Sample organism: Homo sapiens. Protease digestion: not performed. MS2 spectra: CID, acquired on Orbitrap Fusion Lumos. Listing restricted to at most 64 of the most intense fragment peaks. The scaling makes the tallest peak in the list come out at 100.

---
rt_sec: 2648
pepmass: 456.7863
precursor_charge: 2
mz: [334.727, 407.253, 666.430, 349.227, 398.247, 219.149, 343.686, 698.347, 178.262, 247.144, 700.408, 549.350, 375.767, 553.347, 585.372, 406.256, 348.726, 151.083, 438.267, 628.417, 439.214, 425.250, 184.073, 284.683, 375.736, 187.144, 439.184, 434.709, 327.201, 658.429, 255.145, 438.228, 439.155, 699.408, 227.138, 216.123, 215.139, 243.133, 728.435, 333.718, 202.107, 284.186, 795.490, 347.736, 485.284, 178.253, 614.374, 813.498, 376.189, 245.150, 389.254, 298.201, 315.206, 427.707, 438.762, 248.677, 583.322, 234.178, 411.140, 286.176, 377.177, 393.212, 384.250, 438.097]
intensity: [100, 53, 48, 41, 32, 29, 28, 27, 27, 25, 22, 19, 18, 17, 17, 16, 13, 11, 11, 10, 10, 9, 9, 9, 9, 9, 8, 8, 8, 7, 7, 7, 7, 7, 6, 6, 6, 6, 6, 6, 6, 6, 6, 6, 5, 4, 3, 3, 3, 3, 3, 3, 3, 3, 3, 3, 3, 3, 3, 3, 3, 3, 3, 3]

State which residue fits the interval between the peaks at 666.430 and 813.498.
The spacing of 147.068 matches phenylalanine (F), whose residue mass is 147.068.

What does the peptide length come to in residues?
8 residues long.

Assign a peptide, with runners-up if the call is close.
VFIKAVHV
Probability: 99%

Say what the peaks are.
  219.149 a2
  247.144 b2
  255.145 y2
  333.718 y6(2+)
  389.254 internal FIK
  398.247 b7(2+)
  407.253 y7(2+)
  425.250 y4
  553.347 y5
  658.429 b6
  666.430 y6
  795.490 b7
  813.498 y7

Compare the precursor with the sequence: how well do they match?
m/z (calc) = 456.7869; error = -1.3 ppm.